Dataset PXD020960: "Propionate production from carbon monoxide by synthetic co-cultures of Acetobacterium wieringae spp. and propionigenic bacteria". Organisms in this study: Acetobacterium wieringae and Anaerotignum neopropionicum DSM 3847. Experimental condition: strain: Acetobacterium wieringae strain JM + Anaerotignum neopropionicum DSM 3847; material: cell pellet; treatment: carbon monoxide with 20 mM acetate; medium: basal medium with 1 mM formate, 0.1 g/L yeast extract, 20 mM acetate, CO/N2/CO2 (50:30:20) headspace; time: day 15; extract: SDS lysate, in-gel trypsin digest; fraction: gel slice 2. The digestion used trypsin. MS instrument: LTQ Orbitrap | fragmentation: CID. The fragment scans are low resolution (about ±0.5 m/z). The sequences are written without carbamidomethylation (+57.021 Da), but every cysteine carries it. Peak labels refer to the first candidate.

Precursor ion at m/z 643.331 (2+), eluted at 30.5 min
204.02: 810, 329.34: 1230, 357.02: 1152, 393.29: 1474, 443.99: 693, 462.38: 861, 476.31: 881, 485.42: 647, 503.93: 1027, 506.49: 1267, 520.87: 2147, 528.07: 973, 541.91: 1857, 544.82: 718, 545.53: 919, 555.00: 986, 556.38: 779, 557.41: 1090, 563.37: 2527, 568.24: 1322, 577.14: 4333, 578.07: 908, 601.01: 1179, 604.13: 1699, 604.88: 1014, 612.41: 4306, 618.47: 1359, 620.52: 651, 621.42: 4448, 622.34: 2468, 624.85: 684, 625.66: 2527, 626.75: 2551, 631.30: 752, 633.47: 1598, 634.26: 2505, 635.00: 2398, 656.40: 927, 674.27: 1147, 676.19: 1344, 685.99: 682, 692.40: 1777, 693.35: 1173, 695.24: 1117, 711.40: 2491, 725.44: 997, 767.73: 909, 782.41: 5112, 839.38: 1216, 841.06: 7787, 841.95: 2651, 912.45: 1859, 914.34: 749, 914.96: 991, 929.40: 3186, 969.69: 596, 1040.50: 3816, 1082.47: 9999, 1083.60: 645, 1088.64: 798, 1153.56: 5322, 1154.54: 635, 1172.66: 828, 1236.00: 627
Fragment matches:
mz,ion
204.02,y2
357.02,b4
476.31,a5 or b10-H2O++
485.42,b10++
541.91,b11++
612.41,y6
634.26,parent-H2O++
656.40,b7-H2O
674.27,b7
725.44,y7
782.41,y8
912.45,b9
929.40,y9
1082.47,b11
1083.60,b11 13C
1153.56,b12
1172.66,y12
Call: IGGEFGITHGLAN
Confidence: 0.99
Other possibilities: none
Molecular formula: C57H88N16O18; Calculated mass: 1284.6463 Da; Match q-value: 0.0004; From protein: Iron-containing alcohol dehydrogenase (FXB42_01820, A0A5D0WWM4); Residues: 268-280; Species: Acetobacterium wieringae; Neutral mass: 1284.647 Da; Cleavage: one end was not made by the enzyme